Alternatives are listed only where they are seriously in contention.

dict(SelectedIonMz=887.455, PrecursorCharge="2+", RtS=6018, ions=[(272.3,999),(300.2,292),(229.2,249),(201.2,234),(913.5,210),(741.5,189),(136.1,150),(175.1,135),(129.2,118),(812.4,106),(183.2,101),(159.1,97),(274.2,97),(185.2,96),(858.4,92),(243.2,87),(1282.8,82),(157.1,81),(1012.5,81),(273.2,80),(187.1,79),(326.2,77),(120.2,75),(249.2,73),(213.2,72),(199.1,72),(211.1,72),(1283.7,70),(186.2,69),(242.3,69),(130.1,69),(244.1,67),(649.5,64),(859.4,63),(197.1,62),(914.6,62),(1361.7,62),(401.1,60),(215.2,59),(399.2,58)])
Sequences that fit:
1. DIALSDFVTAPVGTDPR, 99%
PTMs: none | Share of listed intensity explained: 58% | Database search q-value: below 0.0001 | Protein: GMP reductase (guaB1, A0QYE8) | Residues: 151-167 | Protein's organism: Mycolicibacterium smegmatis
Peak assignments:
F immonium 120.2
y1-H2O 157.1
y1 175.1
a2 201.2
b2-H2O 211.1
b2 229.2
y2 or a3 272.3
b3 300.2
y7 741.5
y8 812.4
y9 913.5
y9 isotope 914.6
y10 1012.5
y13 1361.7

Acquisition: The sample derives from Mycolicibacterium smegmatis. Sample details: material: whole cells; medium: Middlebrook 7H9; time: mid-exponential phase (OD600 0.8); genotype: wild type. Proteolysis: trypsin. The spectra were recorded on Orbitrap Fusion. Fragments were measured at unit resolution, so match them within 0.5 m/z.